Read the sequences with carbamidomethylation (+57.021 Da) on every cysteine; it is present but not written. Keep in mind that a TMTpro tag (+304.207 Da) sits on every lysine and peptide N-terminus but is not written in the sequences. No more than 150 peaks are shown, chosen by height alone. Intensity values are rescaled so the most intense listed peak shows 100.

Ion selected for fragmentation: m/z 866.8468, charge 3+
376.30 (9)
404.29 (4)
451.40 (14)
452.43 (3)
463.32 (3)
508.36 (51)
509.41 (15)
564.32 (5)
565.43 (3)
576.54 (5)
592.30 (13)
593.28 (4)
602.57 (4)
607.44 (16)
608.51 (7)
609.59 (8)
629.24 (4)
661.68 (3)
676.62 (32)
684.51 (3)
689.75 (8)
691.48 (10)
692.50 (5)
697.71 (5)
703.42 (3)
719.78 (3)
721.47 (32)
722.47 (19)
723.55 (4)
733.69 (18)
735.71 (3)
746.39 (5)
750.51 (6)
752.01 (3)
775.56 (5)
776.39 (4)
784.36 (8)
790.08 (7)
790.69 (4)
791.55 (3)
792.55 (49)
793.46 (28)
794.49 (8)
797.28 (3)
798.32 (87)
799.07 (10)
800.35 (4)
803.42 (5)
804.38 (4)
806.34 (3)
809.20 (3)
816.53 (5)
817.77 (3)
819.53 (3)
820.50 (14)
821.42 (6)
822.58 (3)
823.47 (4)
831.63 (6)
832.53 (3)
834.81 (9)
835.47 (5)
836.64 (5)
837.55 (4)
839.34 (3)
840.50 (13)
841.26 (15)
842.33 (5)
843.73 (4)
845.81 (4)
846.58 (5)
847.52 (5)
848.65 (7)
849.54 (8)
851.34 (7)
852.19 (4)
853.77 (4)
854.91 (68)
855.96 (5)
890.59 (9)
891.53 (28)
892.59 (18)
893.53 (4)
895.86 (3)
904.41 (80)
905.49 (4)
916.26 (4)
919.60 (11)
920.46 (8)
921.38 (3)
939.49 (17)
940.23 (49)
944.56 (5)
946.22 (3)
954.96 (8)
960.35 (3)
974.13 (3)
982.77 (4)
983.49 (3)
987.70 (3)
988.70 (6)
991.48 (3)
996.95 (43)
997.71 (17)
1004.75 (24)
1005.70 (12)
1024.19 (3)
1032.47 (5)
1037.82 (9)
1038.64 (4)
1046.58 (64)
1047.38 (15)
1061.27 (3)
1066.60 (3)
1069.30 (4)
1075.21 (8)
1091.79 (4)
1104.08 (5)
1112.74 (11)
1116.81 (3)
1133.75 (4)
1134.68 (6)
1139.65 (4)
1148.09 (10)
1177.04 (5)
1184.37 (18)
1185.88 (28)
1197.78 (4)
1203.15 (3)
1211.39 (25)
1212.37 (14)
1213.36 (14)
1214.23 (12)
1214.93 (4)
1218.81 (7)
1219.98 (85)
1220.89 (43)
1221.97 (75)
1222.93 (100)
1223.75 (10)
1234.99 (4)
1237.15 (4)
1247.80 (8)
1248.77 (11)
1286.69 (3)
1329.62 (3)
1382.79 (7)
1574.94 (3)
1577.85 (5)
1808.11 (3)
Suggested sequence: ASEVEVKNEIVANVGK, 99%
Modified residues: only the fixed ones | Formula: C96[13C]21H199N23[15N]6O35 | Error: -0.9 ppm | Share of listed intensity explained: 46% | Backbone bonds with an ion: 15 of 15 | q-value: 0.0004 | Protein match: Leucine-rich repeat flightless-interacting protein 1 (LRRFIP1, Q32MZ4) | Position in protein: 299-314 | Protein's organism: Homo sapiens | Precursor neutral mass: 2597.519 Da
Peak identities: 798.32 (b9++), 904.41 (b11++), 854.91 (b10++), 1046.58 (b14++), 508.36 (y2), 792.55 (y5), 996.95 (b13++), 676.62 (b7++), 721.47 (y4), 793.46 (y5 M+1), 891.53 (y6), 1004.75 (y7), 722.47 (y4 M+1), 733.69 (b8++), 892.59 (y6 M+1), 939.49 (b12++), 607.44 (y3), 509.41 (y2 M+1), 451.40 (y1), 820.50 (b5), 840.50 (y10++), 592.30 (b3), 1005.70 (y7 M+1), 919.60 (b6), 691.48 (b4), 376.30 (b1), 920.46 (b6 M+1), 1247.80 (y9), 608.51 (y3 M+1), 821.42 (b5 M+1), 692.50 (b4 M+1), 564.32 (a3), 593.28 (b3 M+1), 1133.75 (y8), 703.42 (y4-H2O), 452.43 (y1 M+1), 463.32 (b2)

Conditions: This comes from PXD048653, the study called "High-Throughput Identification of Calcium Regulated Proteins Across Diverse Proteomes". In terms of species, the sample is from Homo sapiens. The sample: strain: HEK293T; material: cell lysate, soluble fraction after heating; treatment: thermal gradient 42-62 °C (PISA); fraction: 3. Cleavage enzyme: trypsin. MS2 spectra: CID, acquired on Orbitrap Eclipse. Expect fragment mass errors of up to 0.5 m/z.